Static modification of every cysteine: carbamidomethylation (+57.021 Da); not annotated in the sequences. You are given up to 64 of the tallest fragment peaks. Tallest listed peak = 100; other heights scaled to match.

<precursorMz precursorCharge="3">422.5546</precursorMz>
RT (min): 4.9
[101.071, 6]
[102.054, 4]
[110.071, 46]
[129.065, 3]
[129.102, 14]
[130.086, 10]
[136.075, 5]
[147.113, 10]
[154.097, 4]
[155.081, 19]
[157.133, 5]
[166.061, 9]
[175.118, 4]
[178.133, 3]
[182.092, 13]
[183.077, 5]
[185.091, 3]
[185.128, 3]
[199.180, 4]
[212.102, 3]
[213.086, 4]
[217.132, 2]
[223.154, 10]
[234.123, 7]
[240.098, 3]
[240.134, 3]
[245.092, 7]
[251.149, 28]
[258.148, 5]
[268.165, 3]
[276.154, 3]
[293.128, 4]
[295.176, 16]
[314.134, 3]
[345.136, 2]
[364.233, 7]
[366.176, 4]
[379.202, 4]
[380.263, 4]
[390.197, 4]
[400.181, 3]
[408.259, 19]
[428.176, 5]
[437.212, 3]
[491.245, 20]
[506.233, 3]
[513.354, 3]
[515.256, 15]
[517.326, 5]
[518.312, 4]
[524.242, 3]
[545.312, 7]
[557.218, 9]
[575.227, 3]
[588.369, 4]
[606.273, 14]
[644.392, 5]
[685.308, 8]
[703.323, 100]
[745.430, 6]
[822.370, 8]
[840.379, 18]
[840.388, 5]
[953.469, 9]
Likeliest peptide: QAILHPDTNEK
Match probability: 0.99
Mods: none
Chemical formula: C54H88N16O19
Calculated mass: 1264.6412 Da
Matched intensity: 70%
Bonds covered: 8 of 10
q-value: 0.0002
Stretches of unproven order: Q1-I3
Marked peaks: 703.323 = y6; 110.071 = immonium H; 251.149 = internal LH; 491.245 = y4; 408.259 = b4-18; 295.176 = b3-18; 606.273 = y5; 129.102 = y1-18; 182.092 = b2-18; 147.113 = y1; 130.086 = y1-17; 223.154 = internal LH-28; 557.218 = internal PDTNE; 953.469 = y8; 685.308 = y6-18; 822.370 = y7-18; 364.233 = internal ILH; 101.071 = a1; 840.388 = y7; 157.133 = internal AI-28; 183.077 = b2-17; 258.148 = y2-18; 428.176 = internal PDTN; 213.086 = internal PD; 102.054 = immonium E; 390.197 = y3; 379.202 = b7-18^2+; 314.134 = internal PDT; 185.091 = internal PD-28; 276.154 = y2; 185.128 = internal AI

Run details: Cell line proteomes, deep-scale with peptide fractionation; LC-MS/MS on an Orbitrap Fusion Lumos; reanalysed with MaxQuant. Proteolysis was carried out with trypsin. MS instrument: Orbitrap Fusion Lumos.